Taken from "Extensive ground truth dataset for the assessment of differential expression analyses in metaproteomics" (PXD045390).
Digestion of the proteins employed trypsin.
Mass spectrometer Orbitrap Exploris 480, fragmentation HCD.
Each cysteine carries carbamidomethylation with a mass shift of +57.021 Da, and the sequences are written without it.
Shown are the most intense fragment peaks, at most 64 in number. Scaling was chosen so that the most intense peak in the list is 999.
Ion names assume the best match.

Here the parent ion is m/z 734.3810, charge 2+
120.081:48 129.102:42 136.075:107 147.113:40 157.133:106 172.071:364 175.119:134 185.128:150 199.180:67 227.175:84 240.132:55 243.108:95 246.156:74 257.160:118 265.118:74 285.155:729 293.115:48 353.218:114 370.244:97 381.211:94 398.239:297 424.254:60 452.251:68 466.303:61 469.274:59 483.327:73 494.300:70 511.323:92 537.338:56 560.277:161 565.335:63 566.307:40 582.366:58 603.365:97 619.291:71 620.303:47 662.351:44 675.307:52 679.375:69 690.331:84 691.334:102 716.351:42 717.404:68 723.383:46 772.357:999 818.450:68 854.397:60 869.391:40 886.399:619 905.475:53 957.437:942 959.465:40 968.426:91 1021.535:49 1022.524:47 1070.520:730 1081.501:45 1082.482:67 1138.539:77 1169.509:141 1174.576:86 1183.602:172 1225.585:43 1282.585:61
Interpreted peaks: 175.119 is y1 +R, 246.156 is y2 +A, 560.277 is y5 +ANE, 675.307 is y6 +D, 772.357 is y7 +P, 886.399 is y8 +N, 957.437 is y9 +A, 1070.520 is y10 +L, 1183.602 is y11 +L, 172.071 is b2 +GN, 285.155 is b3 +L, 398.239 is b4 +L, 511.323 is b5 +L, 582.366 is b6 +A, 381.211 is b4-NH3, 494.300 is b5-NH3, 565.335 is b6-NH3, 679.375 is b7-NH3, 257.160 is a3, 370.244 is a4, 483.327 is a5, 157.133 is LA-CO internal, 185.128 is LA internal, 199.180 is LL-CO internal, 227.175 is LL internal
First choice: GNLLLANPDANEAR
Conf.: 99%
Molecular formula: C61H102N20O22
Theoretical neutral mass: 1466.7478 Da
Intensity explained: 72%
Cleavages seen: 10 of 13
Measured neutral mass: 1466.747 Da